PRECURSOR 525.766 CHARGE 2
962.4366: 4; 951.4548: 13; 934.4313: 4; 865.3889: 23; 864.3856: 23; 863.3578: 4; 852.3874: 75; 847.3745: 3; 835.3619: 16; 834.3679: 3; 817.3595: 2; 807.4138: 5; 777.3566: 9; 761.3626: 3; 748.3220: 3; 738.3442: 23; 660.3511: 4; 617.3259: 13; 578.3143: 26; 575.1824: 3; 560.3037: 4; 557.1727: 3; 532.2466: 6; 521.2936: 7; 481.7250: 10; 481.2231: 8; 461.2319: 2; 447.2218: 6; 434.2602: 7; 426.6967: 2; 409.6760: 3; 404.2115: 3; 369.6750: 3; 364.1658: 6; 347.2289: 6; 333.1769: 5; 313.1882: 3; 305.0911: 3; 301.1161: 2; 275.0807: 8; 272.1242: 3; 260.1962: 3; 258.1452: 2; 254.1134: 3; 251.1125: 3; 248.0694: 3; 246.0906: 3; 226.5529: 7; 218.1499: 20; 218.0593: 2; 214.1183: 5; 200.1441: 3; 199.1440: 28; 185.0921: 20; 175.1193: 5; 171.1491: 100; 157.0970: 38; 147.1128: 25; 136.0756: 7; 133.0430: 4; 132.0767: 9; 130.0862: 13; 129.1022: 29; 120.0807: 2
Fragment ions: y_1 +K (147.11); y_2 +I (260.20); y_3 +S (347.23); y_4 +S (434.26); y_5 +S (521.29); y_6 +G (578.31); y_7 +C[Carbamidomethyl] (738.34); y_7^2 (369.68); y_8 +N (852.39); y_8^2 (426.70); y_9 +V (951.45); b_2 +VV (199.14); b_3 +N (313.19); y_1-H2O (129.10); y_1-NH3 (130.09); y_6-H2O (560.30); y_8-NH3 (835.36); y_9-NH3 (934.43); a_2 (171.15); int(VN) (214.12); int(C[Carbamidomethyl]G) (218.06); int(NC[Carbamidomethyl]) (275.08); int(C[Carbamidomethyl]GS) (305.09); imm C(cam) (133.04)
Best candidate: VVNC[Carbamidomethyl]GSSSIK 99%
Modifications: carbamidomethylation on C4; Formula: C42H75N13O16S; Calculated mass: 1049.5175 Da; Bond coverage: 9 of 9; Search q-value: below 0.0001; Protein: Acetate kinase (ackA, H9UAT5); Species: Fervidobacterium pennivorans

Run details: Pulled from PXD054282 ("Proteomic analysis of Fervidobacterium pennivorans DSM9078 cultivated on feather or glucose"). Organism: Fervidobacterium pennivorans DSM 9078. Sample details: strain: DSM 9078; genome: CP003260. Proteins were cut into peptides with trypsin. MS instrument: Orbitrap Exploris 480.